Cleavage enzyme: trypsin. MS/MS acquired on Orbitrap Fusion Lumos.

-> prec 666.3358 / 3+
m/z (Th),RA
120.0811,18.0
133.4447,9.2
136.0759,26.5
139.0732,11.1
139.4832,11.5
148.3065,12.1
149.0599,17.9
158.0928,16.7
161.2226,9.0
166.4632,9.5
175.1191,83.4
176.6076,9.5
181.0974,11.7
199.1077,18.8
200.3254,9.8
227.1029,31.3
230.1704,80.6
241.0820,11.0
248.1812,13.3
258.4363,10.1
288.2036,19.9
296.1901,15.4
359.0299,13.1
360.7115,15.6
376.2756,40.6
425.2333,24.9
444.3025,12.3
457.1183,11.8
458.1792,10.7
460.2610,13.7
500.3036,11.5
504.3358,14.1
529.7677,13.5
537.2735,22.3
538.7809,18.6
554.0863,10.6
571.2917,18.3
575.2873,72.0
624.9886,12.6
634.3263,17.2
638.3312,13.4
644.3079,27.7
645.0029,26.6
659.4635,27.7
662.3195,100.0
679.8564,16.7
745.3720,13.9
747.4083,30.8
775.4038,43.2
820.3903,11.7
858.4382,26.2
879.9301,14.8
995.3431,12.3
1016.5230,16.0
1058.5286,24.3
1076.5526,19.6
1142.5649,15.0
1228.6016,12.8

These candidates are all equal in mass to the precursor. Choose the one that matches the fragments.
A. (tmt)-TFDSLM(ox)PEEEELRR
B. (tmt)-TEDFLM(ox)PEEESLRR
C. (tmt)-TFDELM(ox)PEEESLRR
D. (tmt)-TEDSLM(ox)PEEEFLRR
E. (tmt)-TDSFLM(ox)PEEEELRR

D, that is, (tmt)-TEDSLM(ox)PEEEFLRR.

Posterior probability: 0.99
Matched peaks: 175.1191 = y1, 444.3025 = y3, 296.1901 = y4(2+), 360.7115 = y5(2+), 425.2333 = y6(2+), 460.2610 = b2, 575.2873 = b3, 662.3195 = b4, 775.4038 = b5, 158.0928 = y1-NH3, 1058.5286 = y8-NH3, 529.7677 = y8-NH3(2+), 644.3079 = b4-H2O, 858.4382 = b6-CH4SO, 634.3263 = a4, 747.4083 = a5, 645.0029 = prec-CH4SO(3+), 120.0811 = immonium F, 230.1704 = intact tag